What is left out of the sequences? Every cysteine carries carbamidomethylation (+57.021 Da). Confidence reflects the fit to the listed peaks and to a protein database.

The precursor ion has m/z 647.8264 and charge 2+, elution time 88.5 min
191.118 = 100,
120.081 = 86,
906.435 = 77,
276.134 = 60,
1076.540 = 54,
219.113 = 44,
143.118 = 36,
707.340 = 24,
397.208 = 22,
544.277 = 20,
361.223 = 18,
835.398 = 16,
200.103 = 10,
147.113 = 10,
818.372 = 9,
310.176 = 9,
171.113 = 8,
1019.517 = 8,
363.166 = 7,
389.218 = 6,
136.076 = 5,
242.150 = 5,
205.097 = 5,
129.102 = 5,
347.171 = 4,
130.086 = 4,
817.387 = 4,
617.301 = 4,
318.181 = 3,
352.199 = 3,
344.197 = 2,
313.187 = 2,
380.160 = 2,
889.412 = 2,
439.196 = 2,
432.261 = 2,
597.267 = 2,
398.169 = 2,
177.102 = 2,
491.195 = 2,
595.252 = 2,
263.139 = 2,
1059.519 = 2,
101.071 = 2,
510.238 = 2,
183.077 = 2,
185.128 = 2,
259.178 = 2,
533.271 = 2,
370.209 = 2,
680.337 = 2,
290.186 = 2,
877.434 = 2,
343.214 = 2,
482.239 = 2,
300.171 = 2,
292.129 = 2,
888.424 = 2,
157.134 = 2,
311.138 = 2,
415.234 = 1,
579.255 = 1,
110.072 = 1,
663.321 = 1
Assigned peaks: y1 147.113, y2 310.176, y3 397.208, y4 544.277, y5 707.340, y6 835.398, y7 906.435, y8 1019.517, y9 1076.540, b2 219.113, b3 276.134, b4 389.218, y1-H2O 129.102, y1-NH3 130.086, y6-H2O 817.387, y6-NH3 818.372, y7-H2O 888.424, y7-NH3 889.412, y9-NH3 1059.519, a2 191.118, a4 361.223, internal GI-CO 143.118, internal IA-CO 157.134, internal GI 171.113, internal FG-CO 177.102, internal IA 185.128, internal AQ 200.103, internal FG 205.097, internal GIA 242.150, internal QY 292.129, internal YF 311.138, internal IAQ 313.187, internal FGI 318.181, internal AQY 363.166, internal GIAQ 370.209, internal YFS-H2O 380.160, internal YFS 398.169, internal QYF 439.196, internal AQYF 510.238, immonium Q 101.071, immonium F 120.081, immonium Y 136.076
Likeliest peptide: AFGIAQYFSYK
Confidence: almost certain
Modified residues: none
Molecular formula: C64H87N13O16
Calculated monoisotopic mass: 1293.6394 Da
Intensity explained: 94%
Bonds covered: 9 of 10
Measured neutral mass: 1293.638 Da
Residues whose order the peaks leave open: A1-F2

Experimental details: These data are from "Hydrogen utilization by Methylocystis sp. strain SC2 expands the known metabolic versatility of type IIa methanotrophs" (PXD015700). Source species: Methylocystis hydrogenophila. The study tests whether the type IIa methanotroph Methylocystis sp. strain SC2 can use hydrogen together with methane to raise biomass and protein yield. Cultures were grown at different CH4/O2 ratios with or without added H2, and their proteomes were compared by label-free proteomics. Experimental condition: strain: SC2; material: cells. Proteolytic enzyme: trypsin. The instrument was Q Exactive.